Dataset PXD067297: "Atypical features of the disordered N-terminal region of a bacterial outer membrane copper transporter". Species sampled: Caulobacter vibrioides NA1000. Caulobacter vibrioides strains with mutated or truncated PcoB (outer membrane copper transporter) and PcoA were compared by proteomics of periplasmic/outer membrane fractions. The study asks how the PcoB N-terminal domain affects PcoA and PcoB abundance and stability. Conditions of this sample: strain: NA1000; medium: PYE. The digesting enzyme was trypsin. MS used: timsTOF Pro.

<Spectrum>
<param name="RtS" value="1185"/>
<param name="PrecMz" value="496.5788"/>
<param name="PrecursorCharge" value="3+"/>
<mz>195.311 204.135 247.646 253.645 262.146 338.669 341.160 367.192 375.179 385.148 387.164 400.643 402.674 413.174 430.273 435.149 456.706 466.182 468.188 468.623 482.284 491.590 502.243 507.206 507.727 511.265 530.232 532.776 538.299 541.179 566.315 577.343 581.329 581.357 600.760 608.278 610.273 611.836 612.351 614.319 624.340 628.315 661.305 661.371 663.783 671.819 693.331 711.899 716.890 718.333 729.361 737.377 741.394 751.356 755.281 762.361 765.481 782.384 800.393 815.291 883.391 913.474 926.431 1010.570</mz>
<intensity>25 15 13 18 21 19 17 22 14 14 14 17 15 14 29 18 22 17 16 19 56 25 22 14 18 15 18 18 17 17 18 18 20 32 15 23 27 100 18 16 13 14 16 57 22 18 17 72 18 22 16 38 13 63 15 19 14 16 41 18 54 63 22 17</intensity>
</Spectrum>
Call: IRDHGGDC(cam)FAAIR (confidence 90%)
Modifications: carbamidomethylation on C8 | Molecular formula: C62H98N22O19S | Backbone bonds with an ion: 4 of 12 | Taxon: Caulobacter vibrioides | Precursor neutral mass: 1486.715 Da
Ions assigned: {"y(4)+": 430.273, "y(5)+": 577.343, "b(11)++": 600.760, "y(6)+": 737.377, "b(7)+": 751.356}